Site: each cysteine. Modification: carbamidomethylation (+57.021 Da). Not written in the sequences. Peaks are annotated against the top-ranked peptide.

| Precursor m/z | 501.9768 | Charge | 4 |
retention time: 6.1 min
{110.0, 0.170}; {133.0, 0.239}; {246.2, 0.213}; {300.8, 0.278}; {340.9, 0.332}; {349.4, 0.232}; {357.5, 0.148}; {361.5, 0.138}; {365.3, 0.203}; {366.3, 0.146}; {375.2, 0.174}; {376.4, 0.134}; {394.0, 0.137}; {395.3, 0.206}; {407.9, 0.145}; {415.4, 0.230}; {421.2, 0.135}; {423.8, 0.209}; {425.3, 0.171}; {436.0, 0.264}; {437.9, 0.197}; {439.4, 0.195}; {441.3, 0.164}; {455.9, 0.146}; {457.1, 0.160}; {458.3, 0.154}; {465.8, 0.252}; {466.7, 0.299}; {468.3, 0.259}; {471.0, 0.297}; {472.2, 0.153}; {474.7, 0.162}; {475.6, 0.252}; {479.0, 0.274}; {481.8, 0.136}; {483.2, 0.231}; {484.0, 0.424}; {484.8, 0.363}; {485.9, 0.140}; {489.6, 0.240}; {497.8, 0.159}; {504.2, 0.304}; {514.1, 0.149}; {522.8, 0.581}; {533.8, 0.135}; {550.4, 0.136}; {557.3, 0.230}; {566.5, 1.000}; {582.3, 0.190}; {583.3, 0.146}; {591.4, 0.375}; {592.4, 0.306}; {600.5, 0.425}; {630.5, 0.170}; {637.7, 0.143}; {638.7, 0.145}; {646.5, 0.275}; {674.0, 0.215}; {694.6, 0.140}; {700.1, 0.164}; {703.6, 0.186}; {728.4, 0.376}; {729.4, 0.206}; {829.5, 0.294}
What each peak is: 246.2 [y2 +AR] | 375.2 [y3 +E] | 504.2 [y4 +E] | 591.4 [y5 +S] | 728.4 [y6 +H] | 829.5 [y7 +T] | 522.8 [y9^2+ +SQ] | 566.5 [y10^2+ +S] | 646.5 [y11^2+ +C] | 703.6 [y12^2+ +N] | 600.5 [b5] | 300.8 [b5^2+] | 437.9 [b7^2+ +NC] | 468.3 [b4-17] | 497.8 [parent-18^4+] | 110.0 [H immonium] | 729.4 [y6 isotope]
Call: KRAEDNCSSQTHSEEAR
Estimated confidence: confident
Theoretical neutral mass: 2003.8715 Da | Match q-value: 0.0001 | Species: Toxoplasma gondii

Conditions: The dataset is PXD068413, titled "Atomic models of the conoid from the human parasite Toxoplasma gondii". The biological material was derived from Toxoplasma gondii. Enzyme: trypsin. Instrument | Orbitrap Eclipse. Fragment masses are of low resolution, good to about 0.5 m/z.